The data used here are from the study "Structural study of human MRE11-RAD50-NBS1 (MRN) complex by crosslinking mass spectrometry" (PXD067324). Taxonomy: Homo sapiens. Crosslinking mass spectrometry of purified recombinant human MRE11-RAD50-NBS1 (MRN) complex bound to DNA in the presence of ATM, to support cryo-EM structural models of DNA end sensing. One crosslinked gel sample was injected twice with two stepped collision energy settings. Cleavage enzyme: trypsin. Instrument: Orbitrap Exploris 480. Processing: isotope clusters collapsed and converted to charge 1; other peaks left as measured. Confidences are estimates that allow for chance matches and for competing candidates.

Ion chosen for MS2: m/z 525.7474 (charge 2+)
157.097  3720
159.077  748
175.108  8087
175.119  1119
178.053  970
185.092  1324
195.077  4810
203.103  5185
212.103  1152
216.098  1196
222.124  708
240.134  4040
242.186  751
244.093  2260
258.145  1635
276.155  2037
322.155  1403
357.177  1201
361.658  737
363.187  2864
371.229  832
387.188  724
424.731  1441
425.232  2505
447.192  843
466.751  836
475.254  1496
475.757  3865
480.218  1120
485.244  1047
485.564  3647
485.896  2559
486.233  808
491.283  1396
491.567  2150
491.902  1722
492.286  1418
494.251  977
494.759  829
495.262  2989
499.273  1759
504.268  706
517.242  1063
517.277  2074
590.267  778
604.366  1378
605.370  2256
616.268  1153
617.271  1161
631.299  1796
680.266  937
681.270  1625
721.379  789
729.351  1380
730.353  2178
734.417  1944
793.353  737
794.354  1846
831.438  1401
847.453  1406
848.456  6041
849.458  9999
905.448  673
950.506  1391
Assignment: EKINEDM[+15.9949]R
Confidence in the match: high
Modifications: oxidation on M7; Theoretical neutral mass: 1049.4812 Da; Share of listed intensity explained: 11%; Protein match: DNA repair protein RAD50 (RAD50, Q92878); Location: 995-1002; Protein's organism: Homo sapiens; Precursor neutral mass: 1049.480 Da
Explained peaks: y1 175.119, b2-H2O 240.134, b2 258.145, y2 322.155, b3 371.229, y5-CH4SO 616.268, y5 680.266, y6-CH4SO 729.351, y6 793.353